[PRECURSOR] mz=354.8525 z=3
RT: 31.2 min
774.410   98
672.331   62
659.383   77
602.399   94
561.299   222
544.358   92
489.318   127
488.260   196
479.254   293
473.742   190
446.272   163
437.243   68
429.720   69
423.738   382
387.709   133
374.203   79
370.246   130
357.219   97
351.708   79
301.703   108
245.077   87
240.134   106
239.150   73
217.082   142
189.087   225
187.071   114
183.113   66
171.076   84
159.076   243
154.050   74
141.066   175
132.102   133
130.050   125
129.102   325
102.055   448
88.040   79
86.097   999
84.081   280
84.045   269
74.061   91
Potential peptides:
- SEDELKRSV [99%]
Mods: none
Molecular formula: C43H75N13O18
Intensity explained: 55%
Cleavages seen: 5 of 8
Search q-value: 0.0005
Protein: Ubiquitin carboxyl-terminal hydrolase 37 (USP37, Q86T82)
Protein's organism: Homo sapiens
Observed mass: 1061.536 Da
Order taken from the database: D3-E4, K6-R7, S8-V9
Fragment matches:
m/z 84.045: imm. E-H2O
m/z 84.081: imm. K-NH3
m/z 86.097: imm. L/I
m/z 88.040: imm. D
m/z 102.055: imm. E
m/z 189.087: a2
m/z 217.082: b2
m/z 301.703: y5(2+)
m/z 357.219: y6-H2O(2+)
m/z 423.738: y7(2+)
m/z 429.720: b7(2+)
m/z 479.254: y8-H2O(2+)
m/z 488.260: y8(2+)
m/z 489.318: y4
m/z 602.399: y5

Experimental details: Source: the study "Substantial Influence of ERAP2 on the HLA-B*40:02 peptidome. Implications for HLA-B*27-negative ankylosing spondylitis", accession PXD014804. The analysed material came from Homo sapiens. HLA class I peptides immunopurified from 1x10^9 cells with W6/32 antibody, eluted with 1% TFA, 5 kDa filtered; Reprosil C18-Aqua capillary column, 180 min 7-40% acetonitrile gradient, Q Exactive Plus data-dependent MS/MS. Sample details: strain: HMy2.C1R transfected with HLA-B*40:02; material: B lymphoblastoid cells; extract: HLA class I-bound peptides (W6/32 immunoaffinity, acid elution). The spectra come from peptides that were not subjected to protease digestion. Precursor fragmentation: HCD.